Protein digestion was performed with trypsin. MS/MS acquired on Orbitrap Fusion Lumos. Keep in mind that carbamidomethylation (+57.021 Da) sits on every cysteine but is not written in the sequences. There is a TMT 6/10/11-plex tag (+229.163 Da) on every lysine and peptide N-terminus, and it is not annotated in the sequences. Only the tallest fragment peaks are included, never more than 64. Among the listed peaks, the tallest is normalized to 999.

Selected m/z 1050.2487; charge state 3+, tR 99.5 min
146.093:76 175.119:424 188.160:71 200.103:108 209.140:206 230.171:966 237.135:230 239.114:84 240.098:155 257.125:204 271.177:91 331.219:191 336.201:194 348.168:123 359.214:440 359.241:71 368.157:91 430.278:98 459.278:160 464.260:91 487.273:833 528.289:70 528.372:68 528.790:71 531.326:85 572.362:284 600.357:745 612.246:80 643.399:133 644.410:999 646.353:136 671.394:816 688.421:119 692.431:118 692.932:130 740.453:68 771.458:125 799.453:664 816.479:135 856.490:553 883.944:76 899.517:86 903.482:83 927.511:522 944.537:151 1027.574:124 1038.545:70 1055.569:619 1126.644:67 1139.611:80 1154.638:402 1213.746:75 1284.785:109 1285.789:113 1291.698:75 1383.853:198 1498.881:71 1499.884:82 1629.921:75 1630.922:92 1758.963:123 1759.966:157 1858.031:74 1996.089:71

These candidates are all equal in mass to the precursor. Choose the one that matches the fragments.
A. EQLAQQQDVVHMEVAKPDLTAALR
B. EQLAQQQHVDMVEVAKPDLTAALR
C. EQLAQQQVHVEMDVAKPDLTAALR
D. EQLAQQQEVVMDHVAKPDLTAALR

Select C (EQLAQQQVHVEMDVAKPDLTAALR). In terms of matched b and y ions, the counts are 17 for A, 20 for B, 24 for C and 17 for D.

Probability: 99%
Peaks accounted for:
y6+	644.410
intact tag	230.171
b2+	487.273
b4+	671.394
b3+	600.357
b5+	799.453
b7+	1055.569
y8+	856.490
b6+	927.511
b1+	359.214
y1+	175.119
b8+	1154.638
a3+	572.362
int VH	237.135
int VH-CO	209.140
int QQ	257.125
y11+	1383.853
int VHV	336.201
a1+	331.219
a2+	459.278
y14+ 13C	1759.966
b9++	646.353
a4+	643.399
y11++ 13C	692.932
a5+	771.458
a7+	1027.574
y14+	1758.963
y11++	692.431
y10+ 13C	1285.789
y10+	1284.785
int AQ	200.103
y4+	430.278
y13+ 13C	1630.922
int QVHV	464.260
y2-NH3+	271.177
a6+	899.517
y5+	531.326
y12+ 13C	1499.884
b9+	1291.698
y13+	1629.921
y9+	1213.746
y15+	1858.031
y3+	359.241
y12+	1498.881
b7-NH3+	1038.545
int VAK	528.372
a8+	1126.644